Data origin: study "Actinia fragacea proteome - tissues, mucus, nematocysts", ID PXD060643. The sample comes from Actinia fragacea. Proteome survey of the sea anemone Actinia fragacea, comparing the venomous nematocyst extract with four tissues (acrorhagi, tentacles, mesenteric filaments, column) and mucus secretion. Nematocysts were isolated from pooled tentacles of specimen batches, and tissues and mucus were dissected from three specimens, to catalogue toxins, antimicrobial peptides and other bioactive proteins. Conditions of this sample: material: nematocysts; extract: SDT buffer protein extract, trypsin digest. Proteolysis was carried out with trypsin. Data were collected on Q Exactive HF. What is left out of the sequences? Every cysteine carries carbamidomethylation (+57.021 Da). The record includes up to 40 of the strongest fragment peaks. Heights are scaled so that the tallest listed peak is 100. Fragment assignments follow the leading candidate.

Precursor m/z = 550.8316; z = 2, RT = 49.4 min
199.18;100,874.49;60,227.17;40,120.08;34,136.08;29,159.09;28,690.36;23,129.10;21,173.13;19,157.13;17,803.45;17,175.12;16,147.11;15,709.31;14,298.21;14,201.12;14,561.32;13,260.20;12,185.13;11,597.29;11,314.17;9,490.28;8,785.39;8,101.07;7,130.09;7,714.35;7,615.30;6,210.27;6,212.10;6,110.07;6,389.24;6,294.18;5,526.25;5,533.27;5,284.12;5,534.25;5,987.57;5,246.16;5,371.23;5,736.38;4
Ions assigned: y1 (147.11); y2 (260.20); y3 (389.24); y4 (490.28); y5 (561.32); y6 (690.36); y7 (803.45); y8 (874.49); y9 (987.57); b2 (227.17); b3 (298.21); y1-H2O (129.10); y1-NH3 (130.09); y3-H2O (371.23); a2 (199.18); internal-IA-CO (157.13); internal-IA (185.13); internal-AIE (314.17)
Possible peptides:
- LIAIEATELK (0.99)
PTMs: none
Chemical formula: C50H89N11O16
Calculated monoisotopic mass: 1099.6489 Da
Error: -0.2 ppm
Matched intensity: 61%
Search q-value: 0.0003
Neutral mass: 1099.649 Da
Order not shown by the fragments: none